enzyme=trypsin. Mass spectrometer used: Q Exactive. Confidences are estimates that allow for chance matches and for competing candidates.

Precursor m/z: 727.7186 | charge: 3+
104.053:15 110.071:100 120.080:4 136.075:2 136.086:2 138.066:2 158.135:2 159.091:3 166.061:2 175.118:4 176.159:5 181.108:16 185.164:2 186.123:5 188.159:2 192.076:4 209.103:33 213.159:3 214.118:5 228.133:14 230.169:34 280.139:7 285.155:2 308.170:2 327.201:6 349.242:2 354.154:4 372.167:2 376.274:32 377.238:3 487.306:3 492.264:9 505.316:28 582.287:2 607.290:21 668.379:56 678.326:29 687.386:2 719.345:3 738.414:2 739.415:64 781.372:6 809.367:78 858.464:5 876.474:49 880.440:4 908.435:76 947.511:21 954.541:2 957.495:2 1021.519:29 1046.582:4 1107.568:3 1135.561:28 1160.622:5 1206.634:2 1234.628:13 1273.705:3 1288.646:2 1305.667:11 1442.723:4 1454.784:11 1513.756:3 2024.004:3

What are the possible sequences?
(+229.16)-FDDAMVLNVAHAYEK(+229.16), probability 0.99

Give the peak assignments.
104.053 [imm. M], 110.071 [imm. H], 120.080 [imm. F], 136.075 [imm. Y], 181.108 [int AH-CO], 185.164 [int VL-CO], 186.123 [int NV-CO], 209.103 [int AH], 213.159 [int VL], 214.118 [int NV], 228.133 [int LN], 230.169 [intact tag], 280.139 [int AHA], 285.155 [int NVA], 308.170 [int VAH], 327.201 [int VLN], 349.242 [a1], 372.167 [int HAY], 376.274 [y1], 377.238 [b1], 487.306 [y2-H2O], 492.264 [b2], 505.316 [y2], 607.290 [b3], 668.379 [y3], 678.326 [b4], 739.415 [y4], 781.372 [a5], 809.367 [b5], 858.464 [y5-H2O], 876.474 [y5], 880.440 [a6], 908.435 [b6], 947.511 [y6], 1021.519 [b7], 1046.582 [y7], 1107.568 [a8], 1135.561 [b8], 1160.622 [y8], 1206.634 [a9], 1234.628 [b9], 1273.705 [y9], 1288.646 [b10-NH3], 1305.667 [b10], 1442.723 [b11], 1513.756 [b12]

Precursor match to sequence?
The m/z calculates to 727.7187, so the error is -0.1 ppm.

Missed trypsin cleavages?
The peptide contains none.

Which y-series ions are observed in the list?
y1, y2, y3, y4, y5, y6, y7, y8 and y9.